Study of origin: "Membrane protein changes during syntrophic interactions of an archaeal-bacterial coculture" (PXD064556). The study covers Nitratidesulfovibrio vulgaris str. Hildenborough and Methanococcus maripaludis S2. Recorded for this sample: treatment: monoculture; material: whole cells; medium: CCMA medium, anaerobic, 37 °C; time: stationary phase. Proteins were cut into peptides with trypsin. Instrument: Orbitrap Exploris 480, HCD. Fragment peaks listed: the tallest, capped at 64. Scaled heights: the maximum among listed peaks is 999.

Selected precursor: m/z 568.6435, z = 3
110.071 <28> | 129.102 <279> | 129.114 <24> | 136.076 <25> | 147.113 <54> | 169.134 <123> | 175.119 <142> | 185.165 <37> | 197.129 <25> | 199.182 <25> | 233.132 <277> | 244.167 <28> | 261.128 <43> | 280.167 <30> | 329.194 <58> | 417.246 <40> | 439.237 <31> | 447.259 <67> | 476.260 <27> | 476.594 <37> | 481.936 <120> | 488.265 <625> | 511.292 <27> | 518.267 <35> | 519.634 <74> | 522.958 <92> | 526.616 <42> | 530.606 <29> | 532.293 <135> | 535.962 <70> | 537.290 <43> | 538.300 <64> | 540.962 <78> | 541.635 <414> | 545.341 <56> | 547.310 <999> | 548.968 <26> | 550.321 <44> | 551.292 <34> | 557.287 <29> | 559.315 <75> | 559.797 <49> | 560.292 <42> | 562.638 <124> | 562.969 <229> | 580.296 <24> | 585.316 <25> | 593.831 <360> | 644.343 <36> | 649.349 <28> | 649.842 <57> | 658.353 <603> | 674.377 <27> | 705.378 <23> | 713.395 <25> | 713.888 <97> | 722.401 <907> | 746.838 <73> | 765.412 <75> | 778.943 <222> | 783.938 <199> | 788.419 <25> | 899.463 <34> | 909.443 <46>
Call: M[Oxidation]LKELRENEKIER
Certainty: very strong, 99%
Modifications: oxidation on M1; Intensity explained: 61%; Protein's organism: Methanococcus maripaludis; Order not fixed by the main ion series: R6-E7, I11-E12
Assigned peaks:
175.119 y_1
417.246 y_3
545.341 y_4
674.377 y_5
788.419 y_6
537.290 y_8²⁺
593.831 y_9²⁺
658.353 y_10²⁺
439.237 y_10³⁺
722.401 y_11²⁺
481.936 y_11³⁺
778.943 y_12²⁺
519.634 y_12³⁺
261.128 b_2
518.267 b_4
580.296 b_9²⁺
644.343 b_10²⁺
765.412 b_12²⁺
585.316 y_9-NH3²⁺
649.349 y_10-H2O²⁺
649.842 y_10-NH3²⁺
713.395 y_11-H2O²⁺
713.888 y_11-NH3²⁺
197.129 b_2-CH4SO
899.463 b_7-NH3
233.132 a_2
547.310 prec-CH4SO³⁺
562.638 prec-H2O³⁺
562.969 prec-NH3³⁺
129.114 immonium R